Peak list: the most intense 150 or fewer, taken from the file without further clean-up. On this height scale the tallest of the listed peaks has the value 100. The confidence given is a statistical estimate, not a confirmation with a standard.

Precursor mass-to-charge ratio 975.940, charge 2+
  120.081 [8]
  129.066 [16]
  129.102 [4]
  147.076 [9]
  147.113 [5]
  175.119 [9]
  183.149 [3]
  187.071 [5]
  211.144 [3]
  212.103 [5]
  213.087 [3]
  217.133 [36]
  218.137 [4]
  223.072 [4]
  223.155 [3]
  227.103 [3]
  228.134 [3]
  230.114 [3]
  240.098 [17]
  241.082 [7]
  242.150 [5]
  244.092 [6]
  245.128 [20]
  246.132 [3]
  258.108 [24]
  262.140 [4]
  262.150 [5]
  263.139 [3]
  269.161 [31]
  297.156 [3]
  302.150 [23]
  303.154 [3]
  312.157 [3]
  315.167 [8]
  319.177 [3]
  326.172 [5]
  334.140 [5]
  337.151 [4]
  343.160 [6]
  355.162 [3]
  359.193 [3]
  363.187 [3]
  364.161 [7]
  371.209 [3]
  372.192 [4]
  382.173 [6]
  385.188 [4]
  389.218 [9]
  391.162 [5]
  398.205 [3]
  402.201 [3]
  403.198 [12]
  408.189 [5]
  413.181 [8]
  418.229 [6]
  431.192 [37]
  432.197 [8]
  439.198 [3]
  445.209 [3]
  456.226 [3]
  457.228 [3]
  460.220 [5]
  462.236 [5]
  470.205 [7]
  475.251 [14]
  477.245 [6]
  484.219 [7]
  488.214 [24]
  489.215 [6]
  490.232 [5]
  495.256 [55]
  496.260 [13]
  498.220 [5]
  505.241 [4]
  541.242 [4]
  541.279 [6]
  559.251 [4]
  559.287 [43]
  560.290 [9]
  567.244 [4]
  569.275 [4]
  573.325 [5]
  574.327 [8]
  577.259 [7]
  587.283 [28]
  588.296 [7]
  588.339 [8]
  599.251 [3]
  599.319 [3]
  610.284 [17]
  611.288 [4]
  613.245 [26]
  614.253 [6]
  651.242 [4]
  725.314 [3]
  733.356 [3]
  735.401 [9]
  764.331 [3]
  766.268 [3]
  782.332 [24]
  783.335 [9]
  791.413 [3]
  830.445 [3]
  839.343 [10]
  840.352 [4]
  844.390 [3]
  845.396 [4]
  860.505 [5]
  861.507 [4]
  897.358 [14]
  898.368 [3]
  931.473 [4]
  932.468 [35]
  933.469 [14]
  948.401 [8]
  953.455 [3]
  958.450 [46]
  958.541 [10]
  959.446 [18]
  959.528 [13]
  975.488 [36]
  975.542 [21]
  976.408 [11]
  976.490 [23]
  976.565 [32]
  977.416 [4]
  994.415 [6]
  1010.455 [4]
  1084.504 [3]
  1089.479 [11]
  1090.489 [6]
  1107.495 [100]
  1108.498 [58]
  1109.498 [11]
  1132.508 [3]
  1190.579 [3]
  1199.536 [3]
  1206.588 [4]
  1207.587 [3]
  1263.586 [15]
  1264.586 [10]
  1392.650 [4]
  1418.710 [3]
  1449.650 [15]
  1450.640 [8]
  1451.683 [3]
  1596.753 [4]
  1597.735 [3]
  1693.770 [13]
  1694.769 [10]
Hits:
- EQPFGEGVPLDGDDPEHI: near certain
Bonds covered: 13 of 17
From protein: NEDD8-activating enzyme E1 catalytic subunit (UBA3, Q8TBC4)
Position in protein: 261-278
Taxon: Homo sapiens
Measured neutral mass: 1949.865 Da
Peak identities: y2 = 269.161; y3 = 398.205; y4 = 495.256; y5 = 610.284; y6 = 725.314; y7 = 782.332; y8 = 897.358; y10 = 1107.495; y12 = 1263.586; y14 = 1449.650; y16 = 1693.770; b2 = 258.108; b3 = 355.162; b5 = 559.251; b8 = 844.390; y4-H2O = 477.245; y10-H2O = 1089.479; b2-H2O = 240.098; b2-NH3 = 241.082; b3-H2O = 337.151; b4-H2O = 484.219; b5-H2O = 541.242; a2 = 230.114; internal-GEG = 244.092; internal-PFG = 302.150; internal-PLD = 326.172; internal-FGE = 334.140; internal-GEGV = 343.160; internal-PEH = 364.161; internal-FGEG = 391.162; internal-PFGE = 431.192; internal-PFGEG = 488.214; internal-PLDGD = 498.220; internal-PFGEGV = 587.283; internal-PLDGDD = 613.245; imm(F) = 120.081; internal-PFG+i = 303.154; internal-PFGE+i = 432.197; internal-PFGEG+i = 489.215; y4+i = 496.260; y5+i = 611.288; internal-PLDGDD+i = 614.253; y7+i = 783.335; y8+i = 898.368; y10-H2O+i = 1090.489; y10+i = 1108.498; y10+2i = 1109.498; y12+i = 1264.586; y16+i = 1694.769

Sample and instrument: The material is from Homo sapiens. Experimental condition: clinical group: histologically normal; time: adult; material: monocytes; extract: basic reversed-phase peptide fractionation; method: basic reversed-phase fractionation, LTQ Orbitrap Elite; fraction: 14. For these spectra the fragmentation method was HCD.